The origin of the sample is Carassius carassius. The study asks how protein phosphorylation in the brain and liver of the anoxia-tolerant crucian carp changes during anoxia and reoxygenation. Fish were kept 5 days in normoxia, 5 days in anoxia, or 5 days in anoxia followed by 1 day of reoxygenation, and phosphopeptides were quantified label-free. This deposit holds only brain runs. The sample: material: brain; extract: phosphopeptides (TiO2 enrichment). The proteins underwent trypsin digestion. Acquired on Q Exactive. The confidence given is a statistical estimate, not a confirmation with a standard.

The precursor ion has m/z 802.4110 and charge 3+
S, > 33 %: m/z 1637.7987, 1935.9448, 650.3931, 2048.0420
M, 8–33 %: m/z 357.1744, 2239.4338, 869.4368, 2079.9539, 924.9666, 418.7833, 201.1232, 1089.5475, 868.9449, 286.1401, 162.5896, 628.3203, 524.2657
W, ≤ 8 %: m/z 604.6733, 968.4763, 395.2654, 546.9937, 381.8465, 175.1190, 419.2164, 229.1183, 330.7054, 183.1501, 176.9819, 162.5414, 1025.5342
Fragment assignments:
m/z 175.1190: y1 +R
m/z 1637.7987: y14
m/z 868.9449: y15++ +V
m/z 1935.9448: y17 +AQ
m/z 968.4763: y17++
m/z 229.1183: b2 +DL
m/z 286.1401: b3 +G
m/z 357.1744: b4 +A
m/z 201.1232: a2
Assignment: DLGAIAQVHAENGDIIAEEQRR
How sure: good
Molecular formula: C100H165N33O36; Mass error: +0.7 ppm; Matched intensity: 51%; Bonds covered: 7 of 21; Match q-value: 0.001; Source protein: Dihydropyrimidinase-related protein 2 (LOC113109711, A0A6P6Q720); Location: 261-282; Neutral mass: 2404.211 Da